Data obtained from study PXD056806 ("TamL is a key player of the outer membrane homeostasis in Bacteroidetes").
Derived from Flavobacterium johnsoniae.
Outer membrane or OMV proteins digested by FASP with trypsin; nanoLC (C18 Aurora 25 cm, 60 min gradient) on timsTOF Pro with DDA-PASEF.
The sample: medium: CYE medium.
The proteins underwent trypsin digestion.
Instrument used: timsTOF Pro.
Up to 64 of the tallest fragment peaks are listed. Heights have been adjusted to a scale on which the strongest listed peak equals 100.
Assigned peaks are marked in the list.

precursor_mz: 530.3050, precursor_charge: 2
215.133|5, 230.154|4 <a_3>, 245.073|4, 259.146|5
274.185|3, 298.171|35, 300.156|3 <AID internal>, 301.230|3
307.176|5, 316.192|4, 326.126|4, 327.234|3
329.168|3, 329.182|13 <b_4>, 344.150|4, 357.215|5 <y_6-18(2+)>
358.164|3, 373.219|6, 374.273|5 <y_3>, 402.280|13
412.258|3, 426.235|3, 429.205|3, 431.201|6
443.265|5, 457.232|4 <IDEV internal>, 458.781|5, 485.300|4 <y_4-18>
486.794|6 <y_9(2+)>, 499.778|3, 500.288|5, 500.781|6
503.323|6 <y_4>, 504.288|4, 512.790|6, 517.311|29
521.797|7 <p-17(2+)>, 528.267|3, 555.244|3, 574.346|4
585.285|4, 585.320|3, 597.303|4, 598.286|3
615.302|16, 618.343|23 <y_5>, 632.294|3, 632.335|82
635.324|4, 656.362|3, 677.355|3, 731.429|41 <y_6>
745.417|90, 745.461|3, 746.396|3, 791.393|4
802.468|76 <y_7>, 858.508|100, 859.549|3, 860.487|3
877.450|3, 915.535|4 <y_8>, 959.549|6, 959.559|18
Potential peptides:
#1 SGIAIDEVKK (high)
Elemental formula: C46H82N12O16; Calculated monoisotopic mass: 1058.5972 Da; Error: -1.6 ppm; Measured neutral mass: 1058.595 Da
Probable co-eluting peptide: TTLIDDKVR (2+), giving 274.185: y_2 | 402.280: y_3 | 517.311: y_4 | 632.335: y_5 | 745.417: y_6 | 858.508: y_7 | 959.549: y_8